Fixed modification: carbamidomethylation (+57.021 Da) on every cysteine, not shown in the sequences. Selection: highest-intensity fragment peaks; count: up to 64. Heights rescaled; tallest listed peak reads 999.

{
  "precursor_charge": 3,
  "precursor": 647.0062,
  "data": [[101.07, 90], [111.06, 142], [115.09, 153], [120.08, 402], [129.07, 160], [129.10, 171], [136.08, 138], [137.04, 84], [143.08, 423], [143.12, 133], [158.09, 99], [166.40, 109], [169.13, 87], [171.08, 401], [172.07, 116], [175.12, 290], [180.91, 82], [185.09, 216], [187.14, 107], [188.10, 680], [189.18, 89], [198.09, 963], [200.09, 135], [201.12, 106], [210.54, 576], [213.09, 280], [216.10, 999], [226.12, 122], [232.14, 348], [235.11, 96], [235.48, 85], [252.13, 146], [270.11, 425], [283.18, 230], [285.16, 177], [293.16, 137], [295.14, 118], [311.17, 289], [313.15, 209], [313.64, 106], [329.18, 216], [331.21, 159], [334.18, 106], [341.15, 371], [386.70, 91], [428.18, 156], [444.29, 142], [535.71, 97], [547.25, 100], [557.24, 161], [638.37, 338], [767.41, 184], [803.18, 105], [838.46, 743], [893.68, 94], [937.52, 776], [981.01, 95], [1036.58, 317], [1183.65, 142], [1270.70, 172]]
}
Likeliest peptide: NTLPDGASFVVAEGHLVGR
Reliability: 0.99
Elemental formula: C85H135N25O27 | Calculated monoisotopic mass: 1937.9959 Da | Error: +0.4 ppm | Explained intensity: 64% | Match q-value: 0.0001 | Protein match: Chromosome partition protein Smc (smc, Q0KA09) | Protein positions: 626-644 | Protein's organism: Cupriavidus necator | Neutral mass: 1937.997 Da
Peaks accounted for: 175.12 y1+, 232.14 y2+, 331.21 y3+, 444.29 y4+, 638.37 y6+, 767.41 y7+, 838.46 y8+, 937.52 y9+, 1036.58 y10+, 1183.65 y11+, 1270.70 y12+, 216.10 b2+, 329.18 b3+, 158.09 y1-NH3+, 198.09 b2-H2O+, 311.17 b3-H2O+, 188.10 a2+, 101.07 int GA-CO, 129.07 int GA, 185.09 int PD-CO, 213.09 int PD, 235.11 int SF, 270.11 int PDG, 334.18 int SFV, 341.15 int PDGA, 428.18 int PDGAS, 120.08 imm. F

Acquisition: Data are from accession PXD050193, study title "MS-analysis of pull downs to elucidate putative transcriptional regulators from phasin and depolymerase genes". The sample was obtained from Cupriavidus necator H16. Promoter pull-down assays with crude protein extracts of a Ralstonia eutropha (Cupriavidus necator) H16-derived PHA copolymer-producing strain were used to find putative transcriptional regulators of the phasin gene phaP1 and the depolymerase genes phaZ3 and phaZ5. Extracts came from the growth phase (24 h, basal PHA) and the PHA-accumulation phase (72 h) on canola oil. Sample conditions: strain: Re2058/pCB113 (derived from H16); material: promoter pull-down eluate from crude protein extract; medium: mineral salts medium with canola oil and urea; treatment: promoter DNA pull-down. The protease here was trypsin. Data were collected on Q Exactive HF. The software merged each recognised isotope cluster into one peak at charge 1.